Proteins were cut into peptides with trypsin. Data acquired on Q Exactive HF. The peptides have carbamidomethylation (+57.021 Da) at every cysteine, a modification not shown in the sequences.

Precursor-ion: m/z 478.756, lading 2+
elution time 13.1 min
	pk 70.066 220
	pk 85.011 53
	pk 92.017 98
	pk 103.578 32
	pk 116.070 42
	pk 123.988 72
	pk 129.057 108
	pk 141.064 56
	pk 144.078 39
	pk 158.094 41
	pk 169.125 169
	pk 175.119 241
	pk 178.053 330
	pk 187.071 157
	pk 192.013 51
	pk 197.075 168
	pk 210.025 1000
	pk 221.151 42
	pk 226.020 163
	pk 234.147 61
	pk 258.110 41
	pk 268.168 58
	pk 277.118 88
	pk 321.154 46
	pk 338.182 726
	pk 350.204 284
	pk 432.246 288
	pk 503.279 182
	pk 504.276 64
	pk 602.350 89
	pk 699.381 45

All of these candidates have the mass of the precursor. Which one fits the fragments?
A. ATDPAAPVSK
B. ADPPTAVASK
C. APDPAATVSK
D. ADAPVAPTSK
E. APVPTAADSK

Best fit: D
Looking at matched b and y ions, we get 1 for A, 2 for B, 1 for C, 7 for D and 2 for E.

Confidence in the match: 99%
Peak assignments: 234.15 y2 | 432.25 y4 | 503.28 y5 | 602.35 y6 | 350.20 y7^2 | 187.07 b2 | 258.11 b3 | 268.17 int APV | 70.07 P immonium